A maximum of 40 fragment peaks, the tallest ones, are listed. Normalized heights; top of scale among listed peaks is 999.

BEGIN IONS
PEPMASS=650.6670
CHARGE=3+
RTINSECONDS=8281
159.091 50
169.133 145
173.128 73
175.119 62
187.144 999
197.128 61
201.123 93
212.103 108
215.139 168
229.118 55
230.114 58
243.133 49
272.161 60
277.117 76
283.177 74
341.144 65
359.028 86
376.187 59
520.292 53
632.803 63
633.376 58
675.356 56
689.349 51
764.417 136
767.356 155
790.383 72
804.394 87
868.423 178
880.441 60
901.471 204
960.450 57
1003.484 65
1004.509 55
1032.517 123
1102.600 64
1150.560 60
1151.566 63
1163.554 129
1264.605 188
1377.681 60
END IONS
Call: TIGATELTMMHMLTIMR
Confidence in the match: 90%
Lower-ranked matches: none found
Formula: C82H144N22O24S4; Calculated monoisotopic mass: 1948.9607 Da; Precursor error: +9.5 ppm; Explained intensity: 66%; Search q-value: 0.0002; Source protein: D-3-phosphoglycerate dehydrogenase (serA, O67741); Observed mass: 1948.979 Da; Peptide ends: one end was not made by the enzyme
Peak identities: y1 175.119; a2 187.144; b2-H2O 197.128; int. GAT-H2O 212.103; b2 215.139; int. GAT 230.114; int. EL 243.133; b3 272.161; y4 520.292; y10 2+ 632.803; y5 633.376; y11 2+ 689.349; y6 764.417; y13 2+ 804.394; y15 2+ 868.423; y7 901.471; y8 1032.517; y9 1163.554; y10 1264.605; y11 1377.681

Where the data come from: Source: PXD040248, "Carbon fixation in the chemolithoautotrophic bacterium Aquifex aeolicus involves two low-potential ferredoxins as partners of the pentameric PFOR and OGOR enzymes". This sample is of Aquifex aeolicus origin. Sample details: strain: VF5; material: cells; medium: SME mineral medium with thiosulfate under H2/CO2; time: late exponential phase; extract: total protein extract (5% SDS), S-Trap digestion. Proteins were digested with trypsin. Instrument: Q Exactive (fragmentation by HCD).